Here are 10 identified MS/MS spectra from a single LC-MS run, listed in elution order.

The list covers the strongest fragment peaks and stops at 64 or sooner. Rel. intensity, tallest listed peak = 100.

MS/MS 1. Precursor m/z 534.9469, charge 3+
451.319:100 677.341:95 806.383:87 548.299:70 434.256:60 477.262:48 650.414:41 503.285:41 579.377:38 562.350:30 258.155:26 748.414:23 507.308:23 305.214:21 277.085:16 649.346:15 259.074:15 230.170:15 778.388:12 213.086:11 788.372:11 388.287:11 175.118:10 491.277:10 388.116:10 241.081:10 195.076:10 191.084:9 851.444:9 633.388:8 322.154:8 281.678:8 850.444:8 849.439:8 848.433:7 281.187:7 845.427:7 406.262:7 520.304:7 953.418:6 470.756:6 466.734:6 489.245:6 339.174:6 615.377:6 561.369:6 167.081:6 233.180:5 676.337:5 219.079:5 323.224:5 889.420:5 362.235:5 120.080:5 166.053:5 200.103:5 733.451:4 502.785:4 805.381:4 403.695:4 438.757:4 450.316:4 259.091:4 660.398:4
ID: [TMTpro]-GDAEEM[Oxidation]AQK[TMTpro] - 99%
Assigned peaks:
191.084  int M[Oxidation]A-CO
200.103  int AQ
219.079  int M[Oxidation]A
241.081  int EE-H2O
259.074  int EM[Oxidation]-H2O
259.091  int EE
277.085  int EM[Oxidation]
281.678  y(2)-NH3++
305.214  tag ion
362.235  b(1)+
451.319  y(1)+
477.262  b(2)+
520.304  a(3)+
548.299  b(3)+
561.369  y(2)-H2O+
562.350  y(2)-NH3+
579.377  y(2)+
633.388  y(3)-NH3+
649.346  a(4)+
650.414  y(3)+
677.341  b(4)+
733.451  y(4)-CH4SO+
778.388  a(5)+
788.372  b(5)-H2O+
806.383  b(5)+
889.420  b(6)-CH4SO+
953.418  b(6)+

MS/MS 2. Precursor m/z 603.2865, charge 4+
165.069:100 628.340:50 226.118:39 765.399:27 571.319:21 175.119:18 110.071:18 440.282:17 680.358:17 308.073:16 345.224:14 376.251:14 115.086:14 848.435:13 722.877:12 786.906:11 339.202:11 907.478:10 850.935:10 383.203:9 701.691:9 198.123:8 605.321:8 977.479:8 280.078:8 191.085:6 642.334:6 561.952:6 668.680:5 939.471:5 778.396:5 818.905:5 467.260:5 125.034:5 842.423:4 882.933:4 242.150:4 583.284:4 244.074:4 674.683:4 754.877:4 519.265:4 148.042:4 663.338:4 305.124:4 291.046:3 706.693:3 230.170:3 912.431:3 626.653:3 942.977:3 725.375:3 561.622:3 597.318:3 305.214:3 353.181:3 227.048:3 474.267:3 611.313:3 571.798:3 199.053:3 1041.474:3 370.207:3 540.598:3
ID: [TMTpro]-M[Oxidation]C[Carbamidomethyl]PQLQQYEM[Oxidation]HGPEGLR - 99%
Assigned peaks:
110.071  imm. H
175.119  y(1)+
305.214  tag ion
339.202  int PQL
345.224  y(3)+
370.207  int QLQ
383.203  y(7)++
467.260  int PQLQ
474.267  y(4)+
571.319  y(5)+
611.313  y(6)-NH3+
628.340  y(6)+
765.399  y(7)+
848.435  y(8)-CH4SO+
912.431  y(8)+
977.479  y(9)-CH4SO+
1041.474  y(9)+

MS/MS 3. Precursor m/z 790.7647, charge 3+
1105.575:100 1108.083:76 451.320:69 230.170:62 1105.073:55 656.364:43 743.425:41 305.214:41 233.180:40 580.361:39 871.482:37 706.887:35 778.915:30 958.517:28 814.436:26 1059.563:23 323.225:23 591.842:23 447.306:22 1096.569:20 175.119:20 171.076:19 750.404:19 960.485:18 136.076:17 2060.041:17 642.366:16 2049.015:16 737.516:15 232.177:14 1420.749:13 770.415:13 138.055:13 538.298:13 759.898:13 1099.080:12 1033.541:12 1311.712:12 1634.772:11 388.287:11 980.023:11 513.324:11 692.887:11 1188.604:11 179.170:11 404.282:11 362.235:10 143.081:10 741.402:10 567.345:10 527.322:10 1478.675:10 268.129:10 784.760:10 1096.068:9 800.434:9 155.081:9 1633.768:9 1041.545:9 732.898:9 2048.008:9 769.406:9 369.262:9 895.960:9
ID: [TMTpro]-K[TMTpro]GVC[Carbamidomethyl]EETSGAYEK[TMTpro] - 99%
Assigned peaks:
136.076  imm. Y
305.214  tag ion
369.262  b(1)++
447.306  b(3)++
451.320  y(1)+
527.322  b(4)++
580.361  y(2)+
591.842  b(5)++
656.364  b(6)++
706.887  b(7)++
737.516  b(1)+
741.402  b(8)-H2O++
743.425  y(3)+
750.404  b(8)++
778.915  b(9)++
784.760  prec-H2O+++
814.436  b(10)++
871.482  y(5)+
895.960  b(11)++
958.517  y(6)+
960.485  b(12)++
1041.545  y(7)-H2O+
1059.563  y(7)+
1188.604  y(8)+
1311.712  b(6)+
1633.768  y(12)+
1634.772  y(12)+ 13C

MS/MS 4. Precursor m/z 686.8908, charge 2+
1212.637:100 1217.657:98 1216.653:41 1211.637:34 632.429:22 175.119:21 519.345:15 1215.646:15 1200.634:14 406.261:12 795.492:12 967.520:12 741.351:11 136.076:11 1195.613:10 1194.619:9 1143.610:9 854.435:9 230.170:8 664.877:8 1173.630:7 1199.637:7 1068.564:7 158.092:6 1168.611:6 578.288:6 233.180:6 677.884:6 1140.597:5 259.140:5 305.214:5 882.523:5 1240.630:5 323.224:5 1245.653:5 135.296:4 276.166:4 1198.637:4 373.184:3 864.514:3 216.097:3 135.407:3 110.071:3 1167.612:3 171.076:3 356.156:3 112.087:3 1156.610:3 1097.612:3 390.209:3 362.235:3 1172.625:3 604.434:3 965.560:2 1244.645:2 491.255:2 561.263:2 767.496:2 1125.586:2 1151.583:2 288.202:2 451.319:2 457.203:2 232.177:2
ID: [TMTpro]-TLIYSTNTR - 99%
Assigned peaks:
112.087  imm. R-NH3
136.076  imm. Y
158.092  y(1)-NH3+
175.119  y(1)+
259.140  y(2)-NH3+
276.166  y(2)+
305.214  tag ion
373.184  y(3)-NH3+
390.209  y(3)+
406.261  b(1)+
491.255  y(4)+
519.345  b(2)+
561.263  y(5)-NH3+
578.288  y(5)+
604.434  a(3)+
632.429  b(3)+
677.884  prec-H2O++
741.351  y(6)+
767.496  a(4)+
795.492  b(4)+
854.435  y(7)+
864.514  b(5)-H2O+
882.523  b(5)+
965.560  b(6)-H2O+
967.520  y(8)+
1097.612  b(7)+

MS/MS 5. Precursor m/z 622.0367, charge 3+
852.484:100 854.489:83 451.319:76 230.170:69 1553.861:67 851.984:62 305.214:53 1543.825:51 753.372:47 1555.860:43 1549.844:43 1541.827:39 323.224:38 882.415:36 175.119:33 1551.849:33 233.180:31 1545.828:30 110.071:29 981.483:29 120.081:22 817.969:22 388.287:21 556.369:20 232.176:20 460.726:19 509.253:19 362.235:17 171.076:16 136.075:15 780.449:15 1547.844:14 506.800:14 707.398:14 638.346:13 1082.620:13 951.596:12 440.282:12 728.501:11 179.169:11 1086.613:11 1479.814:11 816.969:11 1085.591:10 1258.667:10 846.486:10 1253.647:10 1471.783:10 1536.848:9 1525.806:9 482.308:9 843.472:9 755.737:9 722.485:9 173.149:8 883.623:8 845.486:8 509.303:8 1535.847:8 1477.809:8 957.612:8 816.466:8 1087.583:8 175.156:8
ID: [TMTpro]-GFEDEVK[TMTpro]K[TMTpro] - 99%
Assigned peaks:
120.081  imm. F
305.214  tag ion
362.235  b(1)+
451.319  y(1)+
509.303  b(2)+
556.369  y(4)++
638.346  b(3)+
707.398  b(7)++
753.372  b(4)+
882.415  b(5)+
883.623  y(2)+
981.483  b(6)+

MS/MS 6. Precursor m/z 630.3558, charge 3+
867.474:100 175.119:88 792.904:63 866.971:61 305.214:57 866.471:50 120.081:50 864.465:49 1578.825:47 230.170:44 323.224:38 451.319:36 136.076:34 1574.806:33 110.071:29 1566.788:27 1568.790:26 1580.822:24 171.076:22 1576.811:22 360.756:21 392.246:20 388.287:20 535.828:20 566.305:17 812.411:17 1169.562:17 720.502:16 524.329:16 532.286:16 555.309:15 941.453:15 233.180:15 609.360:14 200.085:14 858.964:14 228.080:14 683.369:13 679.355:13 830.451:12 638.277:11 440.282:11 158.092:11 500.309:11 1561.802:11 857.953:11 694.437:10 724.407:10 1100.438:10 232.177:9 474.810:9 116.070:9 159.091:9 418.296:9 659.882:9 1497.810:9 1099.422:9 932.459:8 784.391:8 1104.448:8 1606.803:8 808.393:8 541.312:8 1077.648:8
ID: [TMTpro]-SYQEELDK[TMTpro]LR - 99%
Assigned peaks:
136.076  imm. Y
158.092  y(1)-NH3+
175.119  y(1)+
305.214  tag ion
360.756  y(3)++
392.246  b(1)+
474.810  y(5)++
555.309  b(2)+
683.369  b(3)+
720.502  y(3)+
812.411  b(4)+
941.453  b(5)+
1077.648  y(6)+
1169.562  b(7)+
1497.810  y(9)+

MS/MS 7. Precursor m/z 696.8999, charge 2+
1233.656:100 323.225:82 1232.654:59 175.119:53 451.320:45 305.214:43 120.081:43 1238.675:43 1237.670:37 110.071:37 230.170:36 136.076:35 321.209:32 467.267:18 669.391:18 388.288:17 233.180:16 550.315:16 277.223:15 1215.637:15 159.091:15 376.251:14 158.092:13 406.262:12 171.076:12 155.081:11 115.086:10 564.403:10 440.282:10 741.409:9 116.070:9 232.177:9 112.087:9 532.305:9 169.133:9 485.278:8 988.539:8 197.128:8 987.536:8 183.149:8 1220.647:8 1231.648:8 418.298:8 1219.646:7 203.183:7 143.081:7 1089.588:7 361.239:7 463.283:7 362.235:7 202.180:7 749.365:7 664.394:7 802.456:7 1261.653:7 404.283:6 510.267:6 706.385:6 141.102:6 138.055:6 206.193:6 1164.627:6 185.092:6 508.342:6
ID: [TMTpro]-TWNQSIALR - 90%
Assigned peaks:
112.087  imm. R-NH3
158.092  y(1)-NH3+
159.091  imm. W
175.119  y(1)+
305.214  tag ion
406.262  b(1)+
669.391  y(6)-H2O+
706.385  b(3)+
987.536  y(8)+
988.539  y(8)+ 13C

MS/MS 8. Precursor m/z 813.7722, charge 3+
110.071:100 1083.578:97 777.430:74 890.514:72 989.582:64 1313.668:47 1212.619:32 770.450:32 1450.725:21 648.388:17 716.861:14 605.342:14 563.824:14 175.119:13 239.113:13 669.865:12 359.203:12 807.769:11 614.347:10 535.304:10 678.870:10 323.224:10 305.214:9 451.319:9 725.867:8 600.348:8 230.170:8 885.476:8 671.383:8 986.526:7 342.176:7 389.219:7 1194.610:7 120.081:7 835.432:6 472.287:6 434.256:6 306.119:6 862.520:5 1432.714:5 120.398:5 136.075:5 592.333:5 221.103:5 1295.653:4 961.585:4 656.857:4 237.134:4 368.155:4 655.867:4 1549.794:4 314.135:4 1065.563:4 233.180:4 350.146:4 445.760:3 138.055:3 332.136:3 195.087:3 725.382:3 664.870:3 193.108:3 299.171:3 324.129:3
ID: [TMTpro]-ETIELVHTEPTDVAQLPSR - 99%
Assigned peaks:
110.071  imm. H
175.119  y(1)+
221.103  int HT-H2O
237.134  int VH
239.113  int HT
299.171  int VAQ
305.214  tag ion
314.135  int PTD
342.176  y(3)-NH3+
350.146  int HTE-H2O
359.203  y(3)+
368.155  int HTE
434.256  b(1)+
472.287  y(4)+
535.304  b(2)+
563.824  b(7)++
600.348  y(5)+
605.342  b(8)-H2O++
614.347  b(8)++
648.388  b(3)+
669.865  b(9)-H2O++
671.383  y(6)+
678.870  b(9)++
716.861  y(13)-H2O++
725.867  y(13)++
770.450  y(7)+
777.430  b(4)+
807.769  prec-H2O+++
835.432  b(12)++
862.520  a(5)+
885.476  y(8)+
890.514  b(5)+
961.585  a(6)+
986.526  y(9)+
989.582  b(6)+
1065.563  y(10)-H2O+
1083.578  y(10)+
1194.610  y(11)-H2O+
1212.619  y(11)+
1295.653  y(12)-H2O+
1313.668  y(12)+
1432.714  y(13)-H2O+
1450.725  y(13)+
1549.794  y(14)+

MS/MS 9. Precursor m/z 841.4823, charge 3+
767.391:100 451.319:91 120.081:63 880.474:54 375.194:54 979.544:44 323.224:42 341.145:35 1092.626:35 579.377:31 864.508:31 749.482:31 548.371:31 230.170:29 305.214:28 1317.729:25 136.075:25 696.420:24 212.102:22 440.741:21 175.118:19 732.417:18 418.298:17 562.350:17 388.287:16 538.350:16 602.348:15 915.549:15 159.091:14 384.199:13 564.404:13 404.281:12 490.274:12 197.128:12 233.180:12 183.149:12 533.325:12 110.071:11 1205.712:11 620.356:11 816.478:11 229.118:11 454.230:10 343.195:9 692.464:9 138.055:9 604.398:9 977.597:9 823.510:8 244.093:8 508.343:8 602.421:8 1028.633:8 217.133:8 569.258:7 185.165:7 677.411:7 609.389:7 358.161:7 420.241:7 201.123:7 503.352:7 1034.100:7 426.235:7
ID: [TMTpro]-DLSM[Oxidation]IVLLPNEIDGLQK[TMTpro] - 99%
Assigned peaks:
201.123  int LS
212.102  int PN
229.118  int ID
244.093  int NE
305.214  tag ion
341.145  int PNE
358.161  int EID
420.241  b(1)+
451.319  y(1)+
454.230  int LPNE
533.325  b(2)+
562.350  y(2)-NH3+
569.258  int PNEID
579.377  y(2)+
602.348  b(3)-H2O+
620.356  b(3)+
692.464  y(3)+
749.482  y(4)+
767.391  b(4)+
816.478  b(5)-CH4SO+
864.508  y(5)+
880.474  b(5)+
915.549  b(6)-CH4SO+
977.597  y(6)+
979.544  b(6)+
1028.633  b(7)-CH4SO+
1092.626  b(7)+
1205.712  b(8)+
1317.729  y(9)+

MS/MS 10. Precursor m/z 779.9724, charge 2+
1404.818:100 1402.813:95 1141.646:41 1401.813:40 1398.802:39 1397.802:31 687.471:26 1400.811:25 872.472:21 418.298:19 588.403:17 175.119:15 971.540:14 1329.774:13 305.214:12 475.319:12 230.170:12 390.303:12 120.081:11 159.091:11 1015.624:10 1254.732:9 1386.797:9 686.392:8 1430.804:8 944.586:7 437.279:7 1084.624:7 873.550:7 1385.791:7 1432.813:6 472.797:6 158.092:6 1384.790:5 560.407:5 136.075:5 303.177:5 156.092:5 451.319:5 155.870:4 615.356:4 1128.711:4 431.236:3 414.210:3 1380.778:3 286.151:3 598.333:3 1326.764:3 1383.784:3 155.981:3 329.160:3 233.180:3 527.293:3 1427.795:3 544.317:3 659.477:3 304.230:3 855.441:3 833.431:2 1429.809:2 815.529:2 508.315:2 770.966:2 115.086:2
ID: [TMTpro]-LGLVWAALQGAR - 99%
Assigned peaks:
158.092  y(1)-NH3+
159.091  imm. W
175.119  y(1)+
286.151  y(3)-NH3+
303.177  y(3)+
305.214  tag ion
329.160  int WAA
390.303  a(1)+
414.210  y(4)-NH3+
418.298  b(1)+
431.236  y(4)+
475.319  b(2)+
527.293  y(5)-NH3+
544.317  y(5)+
560.407  a(3)+
588.403  b(3)+
598.333  y(6)-NH3+
615.356  y(6)+
659.477  a(4)+
686.392  y(7)+
687.471  b(4)+
770.966  prec-H2O++
855.441  y(8)-NH3+
872.472  y(8)+
873.550  b(5)+
944.586  b(6)+
971.540  y(9)+
1015.624  b(7)+
1084.624  y(10)+
1128.711  b(8)+
1141.646  y(11)+

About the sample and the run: Taxonomy: Homo sapiens. Protein digestion was performed with trypsin. Instrument: Orbitrap Exploris 480, HCD.